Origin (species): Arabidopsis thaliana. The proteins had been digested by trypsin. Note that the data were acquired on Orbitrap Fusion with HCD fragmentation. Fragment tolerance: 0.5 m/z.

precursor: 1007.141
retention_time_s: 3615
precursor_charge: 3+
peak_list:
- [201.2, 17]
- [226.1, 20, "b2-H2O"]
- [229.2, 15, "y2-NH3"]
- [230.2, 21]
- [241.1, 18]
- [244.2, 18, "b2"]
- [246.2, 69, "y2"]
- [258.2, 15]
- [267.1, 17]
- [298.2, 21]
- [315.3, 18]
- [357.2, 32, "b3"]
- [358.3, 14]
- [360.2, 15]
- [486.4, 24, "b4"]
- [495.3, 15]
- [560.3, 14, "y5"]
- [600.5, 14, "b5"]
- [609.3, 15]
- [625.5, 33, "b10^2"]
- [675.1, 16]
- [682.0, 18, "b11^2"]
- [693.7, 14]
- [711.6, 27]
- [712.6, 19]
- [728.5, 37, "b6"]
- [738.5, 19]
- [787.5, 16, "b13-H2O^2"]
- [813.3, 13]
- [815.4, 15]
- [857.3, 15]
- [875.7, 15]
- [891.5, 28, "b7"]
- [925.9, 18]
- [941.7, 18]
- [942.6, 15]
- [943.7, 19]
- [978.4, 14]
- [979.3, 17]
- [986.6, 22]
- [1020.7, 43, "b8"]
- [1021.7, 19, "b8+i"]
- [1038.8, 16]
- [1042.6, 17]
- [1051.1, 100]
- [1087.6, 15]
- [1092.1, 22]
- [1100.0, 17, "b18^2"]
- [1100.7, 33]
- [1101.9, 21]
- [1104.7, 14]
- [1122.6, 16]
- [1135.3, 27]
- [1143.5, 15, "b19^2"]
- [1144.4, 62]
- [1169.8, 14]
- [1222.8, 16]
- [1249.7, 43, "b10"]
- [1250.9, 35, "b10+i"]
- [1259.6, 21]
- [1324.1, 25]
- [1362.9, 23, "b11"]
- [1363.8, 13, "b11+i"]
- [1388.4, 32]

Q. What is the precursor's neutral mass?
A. Take the m/z, subtract 1.00728, multiply what remains by 3, and you get 3018.401 Da.

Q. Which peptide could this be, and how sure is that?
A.
1) KDIENQYETQITQIEHEVSSSGQEVQ [very high, 99%]